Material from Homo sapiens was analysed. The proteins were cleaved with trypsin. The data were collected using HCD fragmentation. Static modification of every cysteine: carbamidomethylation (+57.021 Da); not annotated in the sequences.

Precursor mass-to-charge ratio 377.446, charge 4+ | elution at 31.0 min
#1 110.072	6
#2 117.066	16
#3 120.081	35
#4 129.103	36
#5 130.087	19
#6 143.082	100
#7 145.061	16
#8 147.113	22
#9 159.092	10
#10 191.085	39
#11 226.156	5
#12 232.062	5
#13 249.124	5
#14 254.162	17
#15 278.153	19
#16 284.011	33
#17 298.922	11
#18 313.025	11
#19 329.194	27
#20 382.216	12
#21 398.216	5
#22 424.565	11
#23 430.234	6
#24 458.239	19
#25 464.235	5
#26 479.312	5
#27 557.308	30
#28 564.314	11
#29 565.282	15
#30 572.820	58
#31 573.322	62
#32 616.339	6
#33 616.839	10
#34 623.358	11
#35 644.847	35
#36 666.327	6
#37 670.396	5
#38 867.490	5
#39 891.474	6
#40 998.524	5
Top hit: SMGSPRPKTTWMK [99%]
Elemental formula: C65H107N19O18S2 | Explained intensity: 48% | Cleavages seen: 9 of 12 | From protein: Beta-adducin (ADD2, P35612) | Protein's organism: Homo sapiens | Precursor neutral mass: 1505.755 Da
Assigned peaks: 147.113 y1 | 278.153 y2 | 464.235 y3 | 565.282 y4 | 666.327 y5 | 891.474 y7 | 572.820 y9++ | 382.216 y9+++ | 616.339 y10++ | 644.847 y11++ | 430.234 y11+++ | 129.103 y1-H2O | 130.087 y1-NH3 | 191.085 a2 | 398.216 int(GSPR) | 479.312 int(PRPK) | 159.092 imm(W) | 573.322 y9++ M+1